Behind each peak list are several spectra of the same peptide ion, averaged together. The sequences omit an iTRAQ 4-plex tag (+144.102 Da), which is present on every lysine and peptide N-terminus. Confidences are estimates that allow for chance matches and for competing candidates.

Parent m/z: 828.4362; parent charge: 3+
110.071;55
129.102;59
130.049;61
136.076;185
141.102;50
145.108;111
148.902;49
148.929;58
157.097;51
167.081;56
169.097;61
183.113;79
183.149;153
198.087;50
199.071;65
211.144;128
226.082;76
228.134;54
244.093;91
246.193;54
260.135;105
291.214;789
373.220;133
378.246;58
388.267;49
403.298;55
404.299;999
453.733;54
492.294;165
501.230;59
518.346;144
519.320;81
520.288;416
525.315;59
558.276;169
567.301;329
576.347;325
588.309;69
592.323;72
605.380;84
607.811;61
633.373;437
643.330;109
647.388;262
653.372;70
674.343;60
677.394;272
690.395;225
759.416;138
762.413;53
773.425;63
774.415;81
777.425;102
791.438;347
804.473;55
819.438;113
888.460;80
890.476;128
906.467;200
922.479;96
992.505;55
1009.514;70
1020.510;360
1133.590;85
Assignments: [(291.214, "y1 +K"), (404.299, "y2 +I"), (519.320, "y3 +D"), (576.347, "y4 +G"), (677.394, "y5 +T"), (791.438, "y6 +N"), (922.479, "y7 +M"), (1009.514, "y8 +S"), (260.135, "b1 +D"), (373.220, "b2 +I"), (520.288, "b3 +F"), (633.373, "b4 +L"), (690.395, "b5 +G"), (777.425, "b6 +S"), (906.467, "b7 +E"), (1020.510, "b8 +N"), (1133.590, "b9 +I"), (773.425, "y6-H2O"), (774.415, "y6-NH3"), (759.416, "b6-H2O"), (888.460, "b7-H2O"), (492.294, "a3"), (605.380, "a4"), (992.505, "a8"), (226.082, "int(EN-H2O)"), (228.134, "int(NI)"), (244.093, "int(EN)"), (145.108, "whole tag")]
Interpretation: DIFLGSENIILDSMNTGDIK (confidence 99%)
PTMs: only the fixed ones
Formula: C103[13C]6H179N25[15N]2O36S
Calculated mass: 2482.2869 Da
Share of listed intensity explained: 65%
Stretches of unproven order: I10-D12

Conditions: Biological source: Plasmodium falciparum. For these spectra the fragmentation method was HCD.